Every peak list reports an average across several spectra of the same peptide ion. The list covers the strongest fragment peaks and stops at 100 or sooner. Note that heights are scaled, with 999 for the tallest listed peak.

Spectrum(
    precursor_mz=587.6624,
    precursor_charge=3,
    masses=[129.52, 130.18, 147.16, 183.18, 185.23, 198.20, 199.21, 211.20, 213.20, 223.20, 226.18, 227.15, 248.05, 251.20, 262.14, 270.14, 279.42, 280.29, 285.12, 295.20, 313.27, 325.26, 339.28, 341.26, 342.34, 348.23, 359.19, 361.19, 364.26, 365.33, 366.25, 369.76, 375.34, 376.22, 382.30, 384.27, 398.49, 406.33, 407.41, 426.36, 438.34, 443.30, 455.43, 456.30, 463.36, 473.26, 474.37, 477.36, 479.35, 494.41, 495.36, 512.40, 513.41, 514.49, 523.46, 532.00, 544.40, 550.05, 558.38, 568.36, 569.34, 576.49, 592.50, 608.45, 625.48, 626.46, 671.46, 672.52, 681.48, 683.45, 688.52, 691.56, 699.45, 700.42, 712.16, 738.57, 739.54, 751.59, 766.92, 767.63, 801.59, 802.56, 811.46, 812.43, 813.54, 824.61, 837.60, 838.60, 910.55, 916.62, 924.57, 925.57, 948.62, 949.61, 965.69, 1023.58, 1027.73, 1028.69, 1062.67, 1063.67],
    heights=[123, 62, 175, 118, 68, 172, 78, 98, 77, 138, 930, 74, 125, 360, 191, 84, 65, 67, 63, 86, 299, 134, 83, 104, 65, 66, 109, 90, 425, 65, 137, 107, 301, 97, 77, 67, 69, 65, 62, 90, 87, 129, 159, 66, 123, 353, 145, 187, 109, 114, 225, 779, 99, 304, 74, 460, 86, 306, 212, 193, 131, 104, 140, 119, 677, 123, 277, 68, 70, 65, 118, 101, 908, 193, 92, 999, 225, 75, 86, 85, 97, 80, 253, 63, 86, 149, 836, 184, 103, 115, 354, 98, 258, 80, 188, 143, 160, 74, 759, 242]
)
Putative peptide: IPQSC[Carbamidomethyl]LPQVLLHLDK, near certain, 99%
Chemical formula: C79H133N21O22S
Monoisotopic mass: 1759.9655 Da
Residues the ladder does not order: C5-L6
Fragment annotation: 130.18 y1-NH3+, 147.16 y1+, 183.18 a2+, 211.20 b2+, 262.14 y2+, 313.27 y5++, 339.28 b3+, 375.34 y3+, 376.22 y3+ M+1, 426.36 b4+, 494.41 y4-H2O+, 495.36 y4-NH3+, 512.40 y4+, 513.41 y4+ M+1, 532.00 y9++, 550.05 y14+++, 558.38 a5+, 568.36 b5-H2O+, 608.45 y5-NH3+, 625.48 y5+, 626.46 y5+ M+1, 671.46 a6+, 681.48 b6-H2O+, 699.45 b6+, 700.42 b6+ M+1, 712.16 y12++, 738.57 y6+, 739.54 y6+ M+1, 824.61 y14++, 837.60 y7+, 838.60 y7+ M+1, 924.57 b8+, 925.57 b8+ M+1, 948.62 y8-NH3+, 949.61 y8-NH3+ M+1, 965.69 y8+, 1023.58 b9+, 1062.67 y9+, 1063.67 y9+ M+1

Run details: Source organism: Zea mays. Fragmented by HCD. MS2 resolution: low (0.5 m/z tolerance).